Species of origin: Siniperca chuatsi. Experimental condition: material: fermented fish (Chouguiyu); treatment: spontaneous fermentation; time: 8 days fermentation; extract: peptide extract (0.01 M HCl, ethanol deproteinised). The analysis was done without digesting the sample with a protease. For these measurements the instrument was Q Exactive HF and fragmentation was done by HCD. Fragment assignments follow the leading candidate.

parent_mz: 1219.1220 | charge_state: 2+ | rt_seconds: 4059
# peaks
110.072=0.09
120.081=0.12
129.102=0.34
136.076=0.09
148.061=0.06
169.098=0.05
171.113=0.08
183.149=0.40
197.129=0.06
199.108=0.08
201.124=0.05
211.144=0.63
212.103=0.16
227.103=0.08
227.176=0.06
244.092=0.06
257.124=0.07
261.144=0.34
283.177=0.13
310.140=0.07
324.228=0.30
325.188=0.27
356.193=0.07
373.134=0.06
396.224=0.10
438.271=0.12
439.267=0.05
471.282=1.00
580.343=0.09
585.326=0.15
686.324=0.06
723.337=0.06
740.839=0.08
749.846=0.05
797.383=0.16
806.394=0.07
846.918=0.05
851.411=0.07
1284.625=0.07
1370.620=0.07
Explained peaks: y1 (148.061), y2 (261.144), y4 (471.282), y5 (585.326), b2 (227.103), b13 (1370.620), b14^2+ (749.846), b15^2+ (806.394), b3-18 (310.140), b8-18 (851.411), b14-18^2+ (740.839), b15-18^2+ (797.383), b16-18^2+ (846.918), a2 (199.108), internal VA (171.113), internal PL-28 (183.149), internal SL (201.124), internal PL (211.144), internal NP (212.103), internal LL (227.176), internal DQ (244.092), internal AAN (257.124), internal PGK (283.177), internal PLL (324.228), internal NPL (325.188), internal VAAN (356.193), internal EDQ (373.134), internal ANPL (396.224), internal NPLL (438.271)
Candidate peptides:
1. EPTPGKMQGSLEDQIVAANPLLE (confidence 0.90)
Modifications: none; Molecular formula: C105H173N27O37S; Calculated mass: 2436.2206 Da; Error: +3.6 ppm; Cleavages seen: 8 of 22; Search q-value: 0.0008; Order not fixed by the main ion series: E1-P2, T3-D13, V16-A18, P20-L21